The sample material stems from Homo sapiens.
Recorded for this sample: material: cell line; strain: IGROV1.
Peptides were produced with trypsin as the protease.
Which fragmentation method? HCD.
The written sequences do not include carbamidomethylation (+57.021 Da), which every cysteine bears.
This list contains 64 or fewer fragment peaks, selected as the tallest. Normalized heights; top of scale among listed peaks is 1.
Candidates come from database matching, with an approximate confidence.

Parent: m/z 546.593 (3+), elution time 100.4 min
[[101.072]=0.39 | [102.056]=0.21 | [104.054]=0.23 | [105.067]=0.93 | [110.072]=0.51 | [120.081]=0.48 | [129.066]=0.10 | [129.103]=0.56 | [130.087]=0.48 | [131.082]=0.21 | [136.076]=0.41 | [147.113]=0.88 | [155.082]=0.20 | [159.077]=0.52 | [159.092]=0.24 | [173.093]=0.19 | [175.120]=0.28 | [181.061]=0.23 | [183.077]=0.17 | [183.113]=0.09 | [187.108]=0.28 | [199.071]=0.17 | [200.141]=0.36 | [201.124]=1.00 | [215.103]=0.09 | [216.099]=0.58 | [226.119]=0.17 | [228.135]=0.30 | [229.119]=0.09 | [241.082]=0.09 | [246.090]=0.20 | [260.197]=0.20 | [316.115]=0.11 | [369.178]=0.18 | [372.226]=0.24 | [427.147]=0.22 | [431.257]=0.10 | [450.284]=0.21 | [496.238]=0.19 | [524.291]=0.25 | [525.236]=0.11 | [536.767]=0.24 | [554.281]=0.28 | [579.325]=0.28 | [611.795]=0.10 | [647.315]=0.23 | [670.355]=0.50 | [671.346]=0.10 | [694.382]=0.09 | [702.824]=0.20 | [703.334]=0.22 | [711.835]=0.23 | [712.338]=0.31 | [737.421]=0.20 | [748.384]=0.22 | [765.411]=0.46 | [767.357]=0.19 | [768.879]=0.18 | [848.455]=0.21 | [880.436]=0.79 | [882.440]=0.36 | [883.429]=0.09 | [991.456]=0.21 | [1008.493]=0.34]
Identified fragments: 101.072 [imm Q]; 102.056 [imm E]; 120.081 [imm F]; 129.103 [y1-H2O]; 130.087 [y1-NH3]; 147.113 [y1]; 159.092 [imm W]; 199.071 [b2-NH3]; 216.099 [b2]; 316.115 [internal EAD]; 450.284 [y3]; 496.238 [y7-NH3++]; 554.281 [y8++]; 579.325 [y4]; 611.795 [y9++]; 647.315 [y10++]; 702.824 [y11-H2O++]; 703.334 [y11-NH3++]; 711.835 [y11++]; 712.338 [y11++ M+1]; 748.384 [y5-NH3]; 765.411 [y5]; 767.357 [y12-NH3++]; 880.436 [y6]; 991.456 [y7-NH3]; 1008.493 [y7]
Leading candidate: SQEADVQDWEFRK [99%]
Mods: none; Elemental formula: C71H104N20O25; Calculated monoisotopic mass: 1636.7481 Da; Share of listed intensity explained: 46%; Precursor neutral mass: 1636.757 Da